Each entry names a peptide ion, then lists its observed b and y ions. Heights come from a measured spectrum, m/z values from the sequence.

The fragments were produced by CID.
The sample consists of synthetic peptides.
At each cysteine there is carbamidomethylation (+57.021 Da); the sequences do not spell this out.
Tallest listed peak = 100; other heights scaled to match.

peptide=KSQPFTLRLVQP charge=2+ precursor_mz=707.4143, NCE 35
216.134=1 [b2]  244.129=1 [y2]  343.198=1 [y3]  344.193=4 [b3]  345.184=1 [b6++]  363.237=1 [y6++]
441.246=2 [b4]  456.282=2 [y4]  487.295=2 [y8++]  536.319=3 [b9++]  585.853=12 [b10++]  588.314=2 [b5]
612.383=7 [y5]  643.367=6 [y11++]  649.883=100 [b11++]  689.362=33 [b6]  725.467=5 [y6]  802.446=2 [b7]
826.515=5 [y7]  958.547=2 [b8]  973.583=5 [y8]  1070.636=39 [y9]  1071.631=23 [b9]  1170.699=19 [b10]
1198.694=4 [y10]  1285.726=12 [y11]  1298.758=3 [b11]

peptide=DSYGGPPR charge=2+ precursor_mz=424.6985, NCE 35
175.119=11 [y1]  203.066=15 [b2]  242.137=1 [y5++]  272.172=2 [y2]  323.669=52 [y6++]  366.130=14 [b3]
367.185=5 [y7++]  369.224=34 [y3]  480.173=15 [b5]  483.267=100 [y5]  577.225=1 [b6]  646.331=40 [y6]
674.278=1 [b7]  733.363=1 [y7]

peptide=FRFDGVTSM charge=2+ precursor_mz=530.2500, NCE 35
150.058=3 [y1]  237.090=46 [y2]  304.177=5 [b2]  312.150=1 [b5++]  338.138=45 [y3]  361.685=1 [b6++]
412.208=3 [b7++]  437.206=1 [y4]  451.245=2 [b3]  455.725=28 [b8++]  494.228=4 [y5]  566.272=7 [b4]
609.255=1 [y6]  623.294=3 [b5]  722.362=100 [b6]  756.323=5 [y7]  823.410=79 [b7]  910.442=41 [b8]
912.424=1 [y8]

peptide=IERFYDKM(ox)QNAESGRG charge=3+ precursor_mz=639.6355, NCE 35
200.121=1 [b3++]  232.140=1 [y2]  243.134=4 [b2]  253.122=1 [y5++]  289.162=9 [y3]  355.187=2 [b5++]
376.194=59 [y4]  399.235=13 [b3]  409.691=5 [y8++]  476.748=6 [b7++]  483.209=22 [y9++]  505.237=82 [y5]
546.303=15 [b4]  547.256=76 [y10++]  550.266=22 [b8++]  576.274=87 [y6]  604.770=23 [y11++]  614.295=30 [b9++]
671.316=16 [b10++]  686.302=6 [y12++]  690.317=90 [y7]  706.835=13 [b11++]  709.367=27 [b5]  759.836=16 [y13++]
771.356=18 [b12++]  814.872=3 [b13++]  818.375=72 [y8]  824.394=100 [b6]  837.886=7 [y14++]  843.383=6 [b14++]
902.408=8 [y15++]  921.434=2 [b15++]  952.489=75 [b7]  965.411=14 [y9]  1093.505=2 [y10]  1099.524=3 [b8]
1227.583=1 [b9]

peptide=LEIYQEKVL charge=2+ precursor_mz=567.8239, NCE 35
231.170=10 [y2]  243.134=29 [b2]  356.218=12 [b3]  359.265=6 [y3]  390.219=1 [y6++]  446.761=7 [y7++]
452.742=17 [b7++]  488.308=76 [y4]  502.277=100 [b8++]  511.282=1 [y8++]  519.281=5 [b4]  616.366=10 [y5]
647.340=6 [b5]  776.383=11 [b6]  779.430=28 [y6]  892.514=40 [y7]  904.477=36 [b7]  1003.546=46 [b8]
1021.556=2 [y8]

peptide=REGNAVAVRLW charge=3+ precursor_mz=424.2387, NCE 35
172.090=1 [b3++]  205.097=3 [y1]  229.111=1 [b4++]  264.630=6 [b5++]  286.151=1 [b2]  287.179=4 [y4++]
314.164=69 [b6++]  318.181=2 [y2]  322.698=25 [y5++]  343.172=1 [b3]  349.683=22 [b7++]  372.232=7 [y6++]
399.217=5 [b8++]  407.750=1 [y7++]  457.215=3 [b4]  474.282=7 [y3]  477.267=4 [b9++]  493.283=1 [y9++]
528.253=63 [b5]  533.809=11 [b10++]  557.804=1 [y10++]  573.351=26 [y4]  627.321=15 [b6]  644.388=100 [y5]
698.358=2 [b7]  743.456=2 [y6]  814.493=1 [y7]

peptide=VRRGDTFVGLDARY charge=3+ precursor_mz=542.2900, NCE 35
169.595=1 [y2++]  182.081=1 [y1]  205.113=1 [y3++]  206.643=1 [b3++]  235.153=1 [b4++]  256.177=1 [b2]
262.627=1 [y4++]  292.667=18 [b5++]  319.169=1 [y5++]  338.182=1 [y2]  343.191=1 [b6++]  347.680=1 [y6++]
397.214=1 [y7++]  409.219=27 [y3]  412.278=1 [b3]  416.725=2 [b7++]  469.299=1 [b4]  494.770=1 [b9++]
521.272=1 [y9++]  524.246=2 [y4]  551.312=2 [b10++]  578.785=1 [y10++]  584.326=1 [b5]  608.825=100 [b11++]
637.330=1 [y5]  644.344=1 [b12++]  694.352=5 [y6]  722.394=4 [b13++]  763.397=1 [y13++]  793.420=2 [y7]
832.442=1 [b7]  931.511=1 [b8]  940.489=1 [y8]  988.532=1 [b9]  1041.536=5 [y9]  1101.616=1 [b10]
1156.563=1 [y10]  1213.585=1 [y11]  1216.643=1 [b11]  1287.680=1 [b12]

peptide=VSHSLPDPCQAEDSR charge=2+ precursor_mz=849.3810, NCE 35
262.151=4 [y2]  324.167=3 [b3]  377.178=1 [y3]  411.199=4 [b4]  417.211=1 [b8++]  433.177=1 [y7++]
481.703=1 [y8++]  497.227=1 [b9++]  506.221=23 [y4]  524.283=28 [b5]  539.217=1 [y9++]  561.256=1 [b10++]
577.258=2 [y5]  587.743=1 [y10++]  621.336=1 [b6]  644.285=1 [y11++]  661.296=1 [b12++]  687.801=1 [y12++]
705.316=1 [y6]  736.362=23 [b7]  756.331=25 [y13++]  762.325=1 [b14++]  799.847=3 [y14++]  833.415=1 [b8]
865.347=1 [y7]  962.400=63 [y8]  993.446=1 [b9]  1077.427=2 [y9]  1121.504=2 [b10]  1174.479=100 [y10]
1192.542=1 [b11]  1287.563=9 [y11]  1321.584=2 [b12]  1374.595=7 [y12]  1436.611=9 [b13]  1523.643=1 [b14]

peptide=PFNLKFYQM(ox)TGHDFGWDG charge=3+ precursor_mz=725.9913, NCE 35
245.128=3 [b2]  359.171=4 [b3]  374.213=1 [b6++]  377.146=2 [y3]  417.164=1 [y7++]  434.167=1 [y4]
445.675=1 [y8++]  472.255=2 [b4]  496.199=1 [y9++]  519.774=2 [b8++]  581.235=5 [y5]  593.292=3 [b9++]
600.350=4 [b5]  672.326=4 [b11++]  696.262=13 [y6]  715.278=6 [y12++]  740.856=1 [b12++]  747.419=2 [b6]
788.812=1 [y13++]  798.369=9 [b13++]  833.321=1 [y7]  852.859=3 [y14++]  871.903=19 [b14++]  890.343=2 [y8]
900.414=30 [b15++]  909.401=4 [y15++]  910.482=4 [b7]  966.423=20 [y16++]  991.390=3 [y9]  993.454=100 [b16++]
1038.541=3 [b8]  1039.957=6 [y17++]  1050.967=2 [b17++]  1138.426=1 [y10]  1185.576=1 [b9]  1266.484=1 [y11]
1286.624=1 [b10]  1343.645=1 [b11]  1429.548=1 [y12]  1576.616=1 [y13]

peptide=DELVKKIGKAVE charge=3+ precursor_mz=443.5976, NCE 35
148.060=13 [y1]  223.634=1 [y4++]  245.077=41 [b2]  247.129=2 [y2]  252.145=1 [y5++]  293.166=1 [b5++]
308.687=18 [y6++]  318.166=1 [y3]  357.213=3 [b6++]  358.161=15 [b3]  372.734=12 [y7++]  413.755=12 [b7++]
436.782=10 [y8++]  446.261=1 [y4]  457.229=6 [b4]  486.316=34 [y9++]  503.282=37 [y5]  506.314=5 [b9++]
541.832=3 [b10++]  542.858=100 [y10++]  585.324=1 [b5]  591.366=66 [b11++]  607.379=4 [y11++]  616.366=18 [y6]
713.419=10 [b6]  744.461=8 [y7]  826.503=1 [b7]  872.556=2 [y8]  883.525=1 [b8]  971.625=1 [y9]
1011.620=1 [b9]  1082.657=1 [b10]

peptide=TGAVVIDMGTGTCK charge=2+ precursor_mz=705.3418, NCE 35
230.114=12 [b3]  307.143=12 [y2]  329.182=23 [b4]  408.191=7 [y3]  428.250=30 [b5]  435.178=1 [y8++]
465.213=14 [y4]  491.720=1 [y9++]  541.254=23 [y10++]  541.334=23 [b6]  566.260=14 [y5]  590.789=6 [y11++]
623.282=34 [y6]  626.307=4 [y12++]  654.818=2 [y13++]  656.361=18 [b7]  754.322=26 [y7]  787.402=15 [b8]
844.423=9 [b9]  869.349=69 [y8]  945.471=9 [b10]  982.433=100 [y9]  1002.492=5 [b11]  1081.502=70 [y10]
1103.540=16 [b12]  1180.570=9 [y11]  1251.607=1 [y12]  1263.571=5 [b13]  1308.629=1 [y13]

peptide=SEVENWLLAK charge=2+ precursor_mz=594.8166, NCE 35
217.082=33 [b2]  218.150=18 [y2]  316.150=16 [b3]  331.234=30 [y3]  437.245=1 [y7++]  444.318=21 [y4]
445.193=16 [b4]  486.779=41 [y8++]  551.301=2 [y9++]  559.236=6 [b5]  630.397=12 [y5]  744.440=35 [y6]
745.315=22 [b6]  858.399=13 [b7]  873.483=63 [y7]  971.483=17 [b8]  972.551=100 [y8]  1042.520=14 [b9]